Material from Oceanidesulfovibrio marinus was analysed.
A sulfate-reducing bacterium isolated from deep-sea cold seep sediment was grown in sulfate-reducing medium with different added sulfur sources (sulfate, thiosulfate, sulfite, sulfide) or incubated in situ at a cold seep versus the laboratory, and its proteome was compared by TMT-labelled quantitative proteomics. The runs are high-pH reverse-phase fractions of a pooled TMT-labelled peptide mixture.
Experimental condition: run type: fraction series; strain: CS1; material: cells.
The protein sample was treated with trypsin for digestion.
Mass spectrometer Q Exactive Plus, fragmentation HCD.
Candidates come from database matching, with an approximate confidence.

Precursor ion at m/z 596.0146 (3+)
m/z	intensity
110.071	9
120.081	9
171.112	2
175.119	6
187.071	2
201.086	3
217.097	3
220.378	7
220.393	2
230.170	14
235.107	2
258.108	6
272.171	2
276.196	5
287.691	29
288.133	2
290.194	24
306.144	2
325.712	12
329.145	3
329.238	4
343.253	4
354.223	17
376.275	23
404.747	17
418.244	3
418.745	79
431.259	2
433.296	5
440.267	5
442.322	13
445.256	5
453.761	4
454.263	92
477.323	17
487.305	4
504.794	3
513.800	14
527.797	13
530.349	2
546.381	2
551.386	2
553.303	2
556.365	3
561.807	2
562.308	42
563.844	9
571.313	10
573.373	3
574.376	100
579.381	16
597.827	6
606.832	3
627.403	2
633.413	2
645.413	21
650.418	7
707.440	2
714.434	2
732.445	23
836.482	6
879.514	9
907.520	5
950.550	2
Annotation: y1 (376.275) | y2 (477.323) | y3 (574.376) | y3^2 (287.691) | y4 (645.413) | y5 (732.445) | y6 (879.514) | y7 (950.550) | b1 (329.238) | b2 (442.322) | b3 (579.381) | b3^2 (290.194) | b4 (650.418) | b4^2 (325.712) | b5 (707.440) | b5^2 (354.223) | b6 (836.482) | b6^2 (418.745) | b7 (907.520) | b7^2 (454.263) | b8^2 (527.797) | b9^2 (571.313) | b10^2 (606.832) | y3-H2O (556.365) | y4-H2O (627.403) | y5-H2O (714.434) | y6-H2O^2 (431.259) | b7-H2O^2 (445.256) | b9-H2O^2 (562.308) | b10-H2O^2 (597.827) | a3 (551.386) | int GE (187.071) | int EA (201.086) | int FS-H2O (217.097) | int FS (235.107) | int AGE (258.108) | int AFS-H2O (288.133) | int AFS (306.144) | int AGEA (329.145) | imm. H (110.071) | imm. F (120.081) | whole tag (230.170)
Top candidate: [TMT6plex]-VLHAGEAFSAPTK[TMT6plex]
How sure: 0.99
Modifications: a TMT 6/10/11-plex tag on the N-terminus and a TMT 6/10/11-plex tag on K13
Mass error: +1.6 ppm
Explained intensity: 86%
Bonds covered: 12 of 12
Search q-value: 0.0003
From protein: Acetate kinase (ackA, A0A6P1ZHA9)
Stretches of unproven order: none